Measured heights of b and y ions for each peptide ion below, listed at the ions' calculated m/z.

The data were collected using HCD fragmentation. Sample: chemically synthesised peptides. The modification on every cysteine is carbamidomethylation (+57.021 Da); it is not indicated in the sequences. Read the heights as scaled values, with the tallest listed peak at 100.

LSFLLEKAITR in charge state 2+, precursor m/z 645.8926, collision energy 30
	m/z:175.119; ab:14; annotation:y1
	m/z:201.123; ab:23; annotation:b2
	m/z:276.167; ab:10; annotation:y2
	m/z:348.192; ab:36; annotation:b3
	m/z:389.251; ab:9; annotation:y3
	m/z:415.758; ab:11; annotation:y7++
	m/z:416.252; ab:5; annotation:b7++
	m/z:460.288; ab:32; annotation:y4
	m/z:461.276; ab:29; annotation:b4
	m/z:472.300; ab:28; annotation:y8++
	m/z:545.835; ab:70; annotation:y9++
	m/z:574.360; ab:7; annotation:b5
	m/z:588.383; ab:46; annotation:y5
	m/z:589.351; ab:65; annotation:y10++
	m/z:703.403; ab:4; annotation:b6
	m/z:717.425; ab:79; annotation:y6
	m/z:830.509; ab:100; annotation:y7
	m/z:831.497; ab:24; annotation:b7
	m/z:902.535; ab:6; annotation:b8
	m/z:943.594; ab:33; annotation:y8
	m/z:1015.619; ab:2; annotation:b9
	m/z:1090.662; ab:15; annotation:y9
	m/z:1177.694; ab:6; annotation:y10

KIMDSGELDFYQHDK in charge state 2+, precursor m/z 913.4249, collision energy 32
	m/z:147.113; ab:8; annotation:y1
	m/z:242.186; ab:30; annotation:b2
	m/z:262.140; ab:32; annotation:y2
	m/z:373.227; ab:22; annotation:b3
	m/z:399.199; ab:100; annotation:y3
	m/z:488.254; ab:41; annotation:b4
	m/z:527.257; ab:35; annotation:y4
	m/z:575.286; ab:5; annotation:b5
	m/z:669.802; ab:11; annotation:y11++
	m/z:690.321; ab:38; annotation:y5
	m/z:727.315; ab:5; annotation:y12++
	m/z:761.350; ab:22; annotation:b7
	m/z:782.859; ab:3; annotation:b13++
	m/z:792.835; ab:27; annotation:y13++
	m/z:837.389; ab:70; annotation:y6
	m/z:840.372; ab:38; annotation:b14++
	m/z:849.377; ab:24; annotation:y14++
	m/z:874.434; ab:14; annotation:b8
	m/z:952.416; ab:38; annotation:y7
	m/z:989.461; ab:32; annotation:b9
	m/z:1065.500; ab:32; annotation:y8
	m/z:1136.529; ab:14; annotation:b10
	m/z:1194.543; ab:14; annotation:y9
	m/z:1251.564; ab:38; annotation:y10
	m/z:1299.593; ab:16; annotation:b11
	m/z:1338.596; ab:62; annotation:y11
	m/z:1427.651; ab:22; annotation:b12
	m/z:1453.623; ab:51; annotation:y12
	m/z:1564.710; ab:5; annotation:b13
	m/z:1584.663; ab:78; annotation:y13
	m/z:1679.737; ab:3; annotation:b14
	m/z:1697.748; ab:16; annotation:y14

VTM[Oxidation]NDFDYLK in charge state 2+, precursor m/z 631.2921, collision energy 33
	m/z:147.113; ab:64; annotation:y1
	m/z:201.123; ab:45; annotation:b2
	m/z:260.197; ab:35; annotation:y2
	m/z:348.159; ab:3; annotation:b3
	m/z:423.260; ab:49; annotation:y3
	m/z:462.202; ab:1; annotation:b4
	m/z:531.234; ab:27; annotation:y8++
	m/z:538.287; ab:26; annotation:y4
	m/z:577.229; ab:3; annotation:b5
	m/z:581.758; ab:42; annotation:y9++
	m/z:685.356; ab:45; annotation:y5
	m/z:800.383; ab:32; annotation:y6
	m/z:839.324; ab:4; annotation:b7
	m/z:914.425; ab:100; annotation:y7
	m/z:1002.387; ab:1; annotation:b8
	m/z:1061.461; ab:44; annotation:y8
	m/z:1162.509; ab:15; annotation:y9

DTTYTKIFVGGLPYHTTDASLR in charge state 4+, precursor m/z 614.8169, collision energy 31
	m/z:175.119; ab:12; annotation:y1
	m/z:217.082; ab:22; annotation:b2
	m/z:318.130; ab:3; annotation:b3
	m/z:375.235; ab:2; annotation:y3
	m/z:387.528; ab:5; annotation:y10+++
	m/z:446.272; ab:26; annotation:y4
	m/z:450.730; ab:23; annotation:y8++
	m/z:496.260; ab:2; annotation:y14+++
	m/z:532.262; ab:6; annotation:y9++
	m/z:561.299; ab:6; annotation:y5
	m/z:580.788; ab:100; annotation:y10++
	m/z:582.241; ab:4; annotation:b5
	m/z:592.303; ab:2; annotation:b11++
	m/z:625.676; ab:6; annotation:y17+++
	m/z:637.330; ab:8; annotation:y11++
	m/z:659.358; ab:6; annotation:y18+++
	m/z:662.347; ab:20; annotation:y6
	m/z:665.841; ab:12; annotation:y12++
	m/z:694.352; ab:96; annotation:y13++
	m/z:710.336; ab:7; annotation:b6
	m/z:713.713; ab:9; annotation:y19+++
	m/z:743.886; ab:34; annotation:y14++
	m/z:747.395; ab:19; annotation:y20+++
	m/z:763.394; ab:41; annotation:y7
	m/z:817.420; ab:32; annotation:y15++
	m/z:823.420; ab:23; annotation:b7
	m/z:873.962; ab:17; annotation:y16++
	m/z:900.453; ab:19; annotation:y8
	m/z:938.010; ab:5; annotation:y17++
	m/z:970.488; ab:15; annotation:b8
	m/z:988.534; ab:2; annotation:y18++
	m/z:1041.513; ab:3; annotation:b19++
	m/z:1063.517; ab:9; annotation:y9
	m/z:1160.569; ab:28; annotation:y10

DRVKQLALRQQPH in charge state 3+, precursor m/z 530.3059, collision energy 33
	m/z:156.077; ab:58; annotation:y1
	m/z:253.130; ab:36; annotation:y2
	m/z:272.135; ab:4; annotation:b2
	m/z:314.182; ab:3; annotation:b5++
	m/z:370.724; ab:6; annotation:b6++
	m/z:371.204; ab:2; annotation:b3
	m/z:389.720; ab:1; annotation:y6++
	m/z:406.243; ab:3; annotation:b7++
	m/z:481.780; ab:1; annotation:y8++
	m/z:499.299; ab:5; annotation:b4
	m/z:540.835; ab:9; annotation:b9++
	m/z:545.809; ab:1; annotation:y9++
	m/z:604.865; ab:13; annotation:b10++
	m/z:609.857; ab:3; annotation:y10++
	m/z:627.357; ab:3; annotation:b5
	m/z:659.391; ab:3; annotation:y11++
	m/z:665.348; ab:3; annotation:y5
	m/z:668.894; ab:100; annotation:b11++
	m/z:717.420; ab:6; annotation:b12++
	m/z:740.441; ab:1; annotation:b6
	m/z:778.432; ab:5; annotation:y6
	m/z:811.478; ab:1; annotation:b7
	m/z:849.469; ab:4; annotation:y7
	m/z:962.553; ab:2; annotation:y8

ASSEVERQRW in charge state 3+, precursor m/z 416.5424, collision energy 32
	m/z:159.076; ab:14; annotation:b2
	m/z:205.097; ab:17; annotation:y1
	m/z:323.183; ab:22; annotation:y4++
	m/z:361.198; ab:5; annotation:y2
	m/z:387.704; ab:5; annotation:y5++
	m/z:437.238; ab:32; annotation:y6++
	m/z:489.257; ab:22; annotation:y3
	m/z:501.759; ab:14; annotation:y7++
	m/z:545.275; ab:92; annotation:y8++
	m/z:588.791; ab:100; annotation:y9++

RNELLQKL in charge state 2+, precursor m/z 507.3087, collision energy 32
	m/z:132.102; ab:4; annotation:y1
	m/z:257.143; ab:2; annotation:b4++
	m/z:260.197; ab:31; annotation:y2
	m/z:271.151; ab:2; annotation:b2
	m/z:313.685; ab:3; annotation:b5++
	m/z:388.255; ab:3; annotation:y3
	m/z:400.194; ab:20; annotation:b3
	m/z:513.278; ab:46; annotation:b4
	m/z:626.362; ab:84; annotation:b5
	m/z:754.421; ab:100; annotation:b6
	m/z:882.516; ab:5; annotation:b7

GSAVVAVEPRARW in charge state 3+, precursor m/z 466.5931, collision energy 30
	m/z:145.061; ab:3; annotation:b2
	m/z:216.098; ab:5; annotation:b3
	m/z:315.166; ab:5; annotation:b4
	m/z:343.198; ab:16; annotation:y5++
	m/z:457.254; ab:8; annotation:y7++
	m/z:492.772; ab:41; annotation:y8++
	m/z:542.307; ab:100; annotation:y9++
	m/z:591.841; ab:36; annotation:y10++
	m/z:627.359; ab:25; annotation:y11++
	m/z:685.389; ab:1; annotation:y5

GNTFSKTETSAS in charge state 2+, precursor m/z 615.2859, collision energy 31
	m/z:106.050; ab:63; annotation:y1
	m/z:172.072; ab:100; annotation:b2
	m/z:177.087; ab:84; annotation:y2
	m/z:273.119; ab:88; annotation:b3
	m/z:810.384; ab:92; annotation:y8
	m/z:865.405; ab:39; annotation:b8
	m/z:957.452; ab:87; annotation:y9
	m/z:966.453; ab:32; annotation:b9
	m/z:1053.485; ab:47; annotation:b10